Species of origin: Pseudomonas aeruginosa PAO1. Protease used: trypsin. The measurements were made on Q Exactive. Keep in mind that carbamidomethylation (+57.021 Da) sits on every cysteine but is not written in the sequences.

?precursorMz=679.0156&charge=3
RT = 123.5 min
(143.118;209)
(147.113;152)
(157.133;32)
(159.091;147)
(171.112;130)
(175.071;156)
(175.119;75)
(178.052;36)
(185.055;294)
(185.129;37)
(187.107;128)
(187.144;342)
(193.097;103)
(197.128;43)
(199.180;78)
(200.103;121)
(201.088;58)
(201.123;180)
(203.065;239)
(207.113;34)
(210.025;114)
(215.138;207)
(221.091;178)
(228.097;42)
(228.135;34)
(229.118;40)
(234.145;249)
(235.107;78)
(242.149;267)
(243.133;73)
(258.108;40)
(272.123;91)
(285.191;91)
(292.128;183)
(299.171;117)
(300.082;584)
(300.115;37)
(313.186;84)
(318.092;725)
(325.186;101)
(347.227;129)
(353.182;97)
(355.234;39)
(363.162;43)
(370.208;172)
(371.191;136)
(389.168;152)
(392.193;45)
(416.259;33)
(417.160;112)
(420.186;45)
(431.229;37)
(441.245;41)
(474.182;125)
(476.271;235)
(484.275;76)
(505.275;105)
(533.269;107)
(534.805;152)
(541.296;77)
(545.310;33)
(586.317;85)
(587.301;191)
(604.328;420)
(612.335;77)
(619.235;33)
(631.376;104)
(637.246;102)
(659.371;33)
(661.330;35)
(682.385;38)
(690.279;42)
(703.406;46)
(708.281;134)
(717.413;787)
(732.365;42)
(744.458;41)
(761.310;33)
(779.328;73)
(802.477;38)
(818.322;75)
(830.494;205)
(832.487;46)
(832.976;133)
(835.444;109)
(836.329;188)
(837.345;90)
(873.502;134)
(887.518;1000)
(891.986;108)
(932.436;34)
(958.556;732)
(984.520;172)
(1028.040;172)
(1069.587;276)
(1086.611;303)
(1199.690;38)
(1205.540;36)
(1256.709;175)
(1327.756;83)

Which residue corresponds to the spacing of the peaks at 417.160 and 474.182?
With a residue mass of 57.021, glycine (G) matches the gap of 57.022.

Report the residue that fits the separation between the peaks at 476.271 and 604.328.
gap=128.057; residue=glutamine (Q); residue mass=128.059

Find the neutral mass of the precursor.
Evaluating 3 × (m/z − 1.00728) gives 2034.025 Da.

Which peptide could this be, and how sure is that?
DSDVGYAAGLQAGILQELSK
Estimated confidence: 99%
Other possibilities: none

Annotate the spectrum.
mz,ion
143.118,internal-GL-CO
147.113,y1
171.112,internal-GL
175.071,a2
185.055,b2-H2O
193.097,internal-GY-CO
200.103,internal-QA
201.123,internal-LS
203.065,b2
207.113,internal-YA-CO
215.138,internal-EL-CO
221.091,internal-GY
234.145,y2
235.107,internal-YA
242.149,internal-LQ
243.133,internal-EL
258.108,internal-QE
272.123,internal-DVG
292.128,internal-GYA
299.171,internal-GLQ
300.082,b3-H2O
313.186,internal-LQA
318.092,b3
347.227,y3
353.182,internal-LQE-H2O
355.234,internal-ILQ
363.162,internal-GYAA
370.208,internal-AGLQ
371.191,internal-LQE
389.168,a4
417.160,b4
474.182,b5
476.271,y4
484.275,internal-ILQE
534.805,y10-H2O^2
586.317,y5-H2O
587.301,y5-NH3
604.328,y5
619.235,b6-H2O
637.246,b6
690.279,b7-H2O
708.281,b7
717.413,y6
761.310,b8-H2O
818.322,b9-H2O
830.494,y7
887.518,y8
958.556,y9
1069.587,y10-NH3
1086.611,y10
1199.690,y11
1205.540,b13
1256.709,y12
1327.756,y13

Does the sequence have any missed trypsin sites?
No site was missed.

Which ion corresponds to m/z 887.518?
That's y8 at m/z 887.518, in other words the last 8 residues (GILQELSK), charge 1+.